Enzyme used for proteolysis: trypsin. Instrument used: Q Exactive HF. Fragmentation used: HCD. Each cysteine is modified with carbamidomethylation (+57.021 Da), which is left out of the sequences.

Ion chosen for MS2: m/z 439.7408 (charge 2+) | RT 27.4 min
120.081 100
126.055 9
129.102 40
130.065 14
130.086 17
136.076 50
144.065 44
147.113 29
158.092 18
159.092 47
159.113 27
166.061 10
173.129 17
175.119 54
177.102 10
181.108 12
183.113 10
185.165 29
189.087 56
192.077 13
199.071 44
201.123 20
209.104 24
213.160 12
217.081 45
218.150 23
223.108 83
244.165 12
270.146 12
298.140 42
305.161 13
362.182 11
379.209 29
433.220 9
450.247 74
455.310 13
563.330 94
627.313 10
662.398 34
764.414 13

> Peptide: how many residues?
Residues: 8.

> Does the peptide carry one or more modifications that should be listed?
No modifications to list.

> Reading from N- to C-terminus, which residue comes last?
It is arginine (R).

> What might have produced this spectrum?
DTVLAGFR (almost certain, 99%)

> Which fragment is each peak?
- y1, 175.119
- y3, 379.209
- y4, 450.247
- y5, 563.330
- y6, 662.398
- b2, 217.081
- y1-17, 158.092
- y2-17, 305.161
- y3-17, 362.182
- y4-17, 433.220
- b2-18, 199.071
- b3-18, 298.140
- a2, 189.087
- int(TV-28), 173.129
- int(TV-18), 183.113
- int(VL-28), 185.165
- int(TV), 201.123
- int(VL), 213.160
- F immonium, 120.081

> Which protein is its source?
Cytochrome P450, family 2, subfamily J, polypeptide 23 (CYP2J23, A0A8V1A746), residues 377 to 384; it is shared, with other genes numbering 3.

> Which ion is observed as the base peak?
The peak at m/z 120.081 is F immonium: the immonium ion of phenylalanine.

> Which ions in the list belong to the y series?
y1, y3, y4, y5 and y6.

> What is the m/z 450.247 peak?
The signal at m/z 450.247 corresponds to y4, namely the last 4 residues (AGFR), charge 1+.